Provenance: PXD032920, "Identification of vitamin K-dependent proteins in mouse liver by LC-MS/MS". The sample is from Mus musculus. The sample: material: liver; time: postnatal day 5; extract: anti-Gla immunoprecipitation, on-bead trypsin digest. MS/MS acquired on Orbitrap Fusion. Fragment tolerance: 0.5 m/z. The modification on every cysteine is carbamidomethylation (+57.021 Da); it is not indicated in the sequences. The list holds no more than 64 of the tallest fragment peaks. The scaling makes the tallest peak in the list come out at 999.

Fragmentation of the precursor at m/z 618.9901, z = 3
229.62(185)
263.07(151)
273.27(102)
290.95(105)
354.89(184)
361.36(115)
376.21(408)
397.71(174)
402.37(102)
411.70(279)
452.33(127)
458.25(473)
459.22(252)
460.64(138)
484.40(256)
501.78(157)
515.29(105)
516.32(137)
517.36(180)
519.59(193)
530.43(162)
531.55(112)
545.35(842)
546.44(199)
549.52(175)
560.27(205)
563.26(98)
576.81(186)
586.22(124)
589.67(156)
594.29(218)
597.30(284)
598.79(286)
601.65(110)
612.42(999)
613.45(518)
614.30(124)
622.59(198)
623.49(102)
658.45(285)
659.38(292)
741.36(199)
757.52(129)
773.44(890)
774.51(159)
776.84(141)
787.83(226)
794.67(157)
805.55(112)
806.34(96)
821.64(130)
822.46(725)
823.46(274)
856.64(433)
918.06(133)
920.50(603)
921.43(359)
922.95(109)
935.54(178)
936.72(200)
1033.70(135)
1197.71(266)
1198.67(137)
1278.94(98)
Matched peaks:
361.36 y2
458.25 y3
545.35 y4
273.27 y4²⁺
658.45 y5
773.44 y6
920.50 y7
460.64 y7²⁺
1033.70 y8
517.36 y8²⁺
622.59 y10²⁺
484.40 b4
612.42 b5
822.46 b7
411.70 b7²⁺
935.54 b8
1197.71 b10
546.44 y4 M+1
613.45 b5 M+1
774.51 y6 M+1
823.46 b7 M+1
921.43 y7 M+1
1198.67 b10 M+1
Match: TPWVQPLLM[Oxidation]DLSPWR (high)
Chemical formula: C87H131N21O22S | Protein match: Vitamin K-dependent gamma-carboxylase (Ggcx, Q9QYC7) | Residues the ladder does not order: T1-V4, P6-L7, W14-R15